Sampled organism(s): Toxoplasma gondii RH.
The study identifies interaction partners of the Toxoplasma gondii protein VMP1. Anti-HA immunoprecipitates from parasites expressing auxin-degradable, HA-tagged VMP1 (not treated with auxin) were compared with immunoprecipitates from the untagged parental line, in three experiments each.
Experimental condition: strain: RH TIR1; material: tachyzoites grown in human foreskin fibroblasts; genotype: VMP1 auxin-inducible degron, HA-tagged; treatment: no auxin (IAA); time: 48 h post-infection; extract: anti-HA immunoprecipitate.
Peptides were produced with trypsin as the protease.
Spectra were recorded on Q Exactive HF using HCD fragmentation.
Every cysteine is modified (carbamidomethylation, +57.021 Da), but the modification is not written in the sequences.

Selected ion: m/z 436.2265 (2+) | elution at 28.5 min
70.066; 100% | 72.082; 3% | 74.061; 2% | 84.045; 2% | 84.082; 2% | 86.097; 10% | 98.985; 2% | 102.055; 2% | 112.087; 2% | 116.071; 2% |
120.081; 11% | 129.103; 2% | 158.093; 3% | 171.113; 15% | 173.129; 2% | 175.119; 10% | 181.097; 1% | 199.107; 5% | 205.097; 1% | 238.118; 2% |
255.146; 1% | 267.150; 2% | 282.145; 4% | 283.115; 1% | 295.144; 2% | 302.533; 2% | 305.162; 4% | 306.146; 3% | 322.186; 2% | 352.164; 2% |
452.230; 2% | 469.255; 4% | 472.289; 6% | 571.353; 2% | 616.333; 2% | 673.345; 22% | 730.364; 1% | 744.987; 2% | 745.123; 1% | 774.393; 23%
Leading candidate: PTGFFFR (secure, 99%)
Modifications: none
Formula: C44H58N10O9
Error: -0.4 ppm
Share of listed intensity explained: 82%
Bond coverage: 5 of 6
Protein: Heat shock protein (BN1205_022700, A0A125YY58)
Location: 126-132
Neutral mass: 870.438 Da
Stretches of unproven order: G3-F4
Annotated peaks: 70.066 imm(P), 74.061 imm(T), 112.087 imm(R-NH3), 120.081 imm(F), 158.093 y1-NH3+, 171.113 a2+, 175.119 y1+, 181.097 b2-H2O+, 199.107 b2+, 205.097 int GF, 238.118 b3-H2O+, 267.150 int FF-CO, 295.144 int FF, 305.162 y2-NH3+, 306.146 int TGF, 322.186 y2+, 352.164 int GFF, 452.230 y3-NH3+, 469.255 y3+, 673.345 y5+, 774.393 y6+